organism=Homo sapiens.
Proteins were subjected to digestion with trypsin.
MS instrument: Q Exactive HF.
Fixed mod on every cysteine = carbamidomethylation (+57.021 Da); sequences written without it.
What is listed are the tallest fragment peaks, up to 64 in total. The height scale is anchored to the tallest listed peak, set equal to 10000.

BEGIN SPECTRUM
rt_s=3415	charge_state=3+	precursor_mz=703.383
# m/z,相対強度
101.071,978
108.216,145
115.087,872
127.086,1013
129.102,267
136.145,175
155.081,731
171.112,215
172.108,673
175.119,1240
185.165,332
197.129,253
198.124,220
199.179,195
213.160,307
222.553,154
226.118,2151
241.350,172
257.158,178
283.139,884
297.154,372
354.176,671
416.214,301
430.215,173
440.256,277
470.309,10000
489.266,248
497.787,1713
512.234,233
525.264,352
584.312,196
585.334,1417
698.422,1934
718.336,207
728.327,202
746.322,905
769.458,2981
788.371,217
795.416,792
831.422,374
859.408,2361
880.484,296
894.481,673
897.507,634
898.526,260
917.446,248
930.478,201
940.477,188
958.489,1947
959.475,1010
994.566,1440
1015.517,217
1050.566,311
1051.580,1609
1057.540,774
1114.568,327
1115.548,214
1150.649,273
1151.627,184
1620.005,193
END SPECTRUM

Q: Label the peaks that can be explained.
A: {"Imm-Q": 101.071, "internal-GP-CO": 127.086, "internal-GP": 155.081, "b2": 171.112, "y1": 175.119, "internal-LV-CO": 185.165, "internal-PV": 197.129, "internal-PQ-CO": 198.124, "internal-LV": 213.160, "internal-PQ": 226.118, "y2-NH3": 257.158, "internal-GPQ": 283.139, "internal-PQA": 297.154, "internal-GPQA": 354.176, "b8²⁺": 430.215, "y8-H2O²⁺": 440.256, "y4": 470.309, "y9-NH3²⁺": 489.266, "y9²⁺": 497.787, "b5": 512.234, "internal-PQALD": 525.264, "y5": 585.334, "y6": 698.422, "a7": 718.336, "b7-H2O": 728.327, "b7": 746.322, "y7": 769.458, "b8-CH4SO": 795.416, "a8": 831.422, "b8": 859.408, "y8-NH3": 880.484, "b9-CH4SO": 894.481, "y8": 897.507, "a9": 930.478, "b9-H2O": 940.477, "b9": 958.489, "y9": 994.566, "b11-CH4SO": 1050.566, "y10": 1051.580, "b10": 1057.540, "b11": 1114.568, "y11": 1150.649}

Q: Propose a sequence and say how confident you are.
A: AVGM[Oxidation]HSFLVVGPQALDPVVR 0.99

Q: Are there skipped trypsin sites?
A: The peptide contains none.

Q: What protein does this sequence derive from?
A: Haloacid dehalogenase-like hydrolase domain-containing protein 3 (HDHD3, Q9BSH5), residues 203 to 222.

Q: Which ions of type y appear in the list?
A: y1, y4, y5, y6, y7, y8, y9, y10 and y11.